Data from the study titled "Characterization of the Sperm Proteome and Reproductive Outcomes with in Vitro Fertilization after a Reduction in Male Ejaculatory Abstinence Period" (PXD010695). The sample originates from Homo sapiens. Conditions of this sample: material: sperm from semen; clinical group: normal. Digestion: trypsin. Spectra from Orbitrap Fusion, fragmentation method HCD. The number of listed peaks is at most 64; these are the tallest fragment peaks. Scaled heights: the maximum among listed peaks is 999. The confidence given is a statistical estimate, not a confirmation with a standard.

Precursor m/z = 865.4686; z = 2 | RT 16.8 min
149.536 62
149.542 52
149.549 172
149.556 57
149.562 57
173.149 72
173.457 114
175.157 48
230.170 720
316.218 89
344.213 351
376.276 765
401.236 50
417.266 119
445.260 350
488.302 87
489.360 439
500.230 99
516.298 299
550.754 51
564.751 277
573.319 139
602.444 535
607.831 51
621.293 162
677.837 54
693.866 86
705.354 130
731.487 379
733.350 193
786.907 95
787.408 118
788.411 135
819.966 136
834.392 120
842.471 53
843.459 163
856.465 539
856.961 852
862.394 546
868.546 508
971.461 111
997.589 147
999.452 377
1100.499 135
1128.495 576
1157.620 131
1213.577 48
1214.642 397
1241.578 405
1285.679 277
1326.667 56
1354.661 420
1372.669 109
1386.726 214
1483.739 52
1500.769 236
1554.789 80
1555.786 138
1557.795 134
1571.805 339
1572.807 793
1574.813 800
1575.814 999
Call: [TMT6plex]-NTAGC[Carbamidomethyl]EHELLK[TMT6plex]
Estimated confidence: almost certain, 99%
Chemical formula: C68[13C]8H126N18[15N]2O23S; Monoisotopic mass: 1728.9234 Da; Matched intensity: 68%; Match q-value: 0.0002; Source protein: Cysteine-rich secretory protein 2 (CRISP2, P16562); Residues: 219-229; Taxon: Homo sapiens; Observed mass: 1728.923 Da; Order not shown by the fragments: none
Ions assigned: {"376.276": "y1", "489.360": "y2", "602.444": "y3", "731.487": "y4", "868.546": "y5", "997.589": "y6", "1157.620": "y7", "1214.642": "y8", "1285.679": "y9", "1386.726": "y10", "693.866": "y10^2", "344.213": "b1", "445.260": "b2", "516.298": "b3", "573.319": "b4", "733.350": "b5", "862.394": "b6", "999.452": "b7", "500.230": "b7^2", "1128.495": "b8", "564.751": "b8^2", "1241.578": "b9", "621.293": "b9^2", "1354.661": "b10", "677.837": "b10^2", "316.218": "a1", "417.266": "a2", "488.302": "a3", "705.354": "a5", "971.461": "a7", "1100.499": "a8", "1213.577": "a9", "1326.667": "a10", "856.465": "parent-H2O^2", "856.961": "parent-NH3^2", "230.170": "tag ion"}